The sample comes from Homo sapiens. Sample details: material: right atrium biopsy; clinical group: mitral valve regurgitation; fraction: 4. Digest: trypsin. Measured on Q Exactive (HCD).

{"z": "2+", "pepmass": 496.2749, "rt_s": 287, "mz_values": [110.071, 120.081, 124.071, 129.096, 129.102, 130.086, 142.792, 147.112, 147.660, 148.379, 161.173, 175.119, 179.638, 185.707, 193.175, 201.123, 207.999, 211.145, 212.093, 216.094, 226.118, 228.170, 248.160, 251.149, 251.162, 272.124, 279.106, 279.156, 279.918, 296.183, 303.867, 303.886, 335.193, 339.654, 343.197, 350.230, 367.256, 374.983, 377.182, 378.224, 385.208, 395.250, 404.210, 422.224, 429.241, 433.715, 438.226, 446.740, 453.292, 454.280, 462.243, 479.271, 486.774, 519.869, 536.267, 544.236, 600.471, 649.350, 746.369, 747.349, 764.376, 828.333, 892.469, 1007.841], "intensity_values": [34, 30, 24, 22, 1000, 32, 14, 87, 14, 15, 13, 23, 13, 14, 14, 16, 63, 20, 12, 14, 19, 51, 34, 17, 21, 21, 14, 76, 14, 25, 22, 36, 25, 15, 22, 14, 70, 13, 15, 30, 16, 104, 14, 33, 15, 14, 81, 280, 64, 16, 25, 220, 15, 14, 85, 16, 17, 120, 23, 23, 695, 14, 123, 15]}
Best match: VKDINSSTK, 0.99
Molecular formula: C41H74N12O16
Calculated mass: 990.5346 Da
Precursor mass error: +0.7 ppm
Backbone bonds with an ion: 8 of 8
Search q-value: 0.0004
Neutral mass: 990.535 Da
Explained peaks: 147.112 (y1), 248.160 (y2), 335.193 (y3), 422.224 (y4), 536.267 (y5), 649.350 (y6), 764.376 (y7), 892.469 (y8), 446.740 (y8²⁺), 228.170 (b2), 343.197 (b3), 129.102 (y1-H2O), 130.086 (y1-NH3), 404.210 (y4-H2O), 746.369 (y7-H2O), 747.349 (y7-NH3), 438.226 (y8-NH3²⁺), 211.145 (b2-NH3)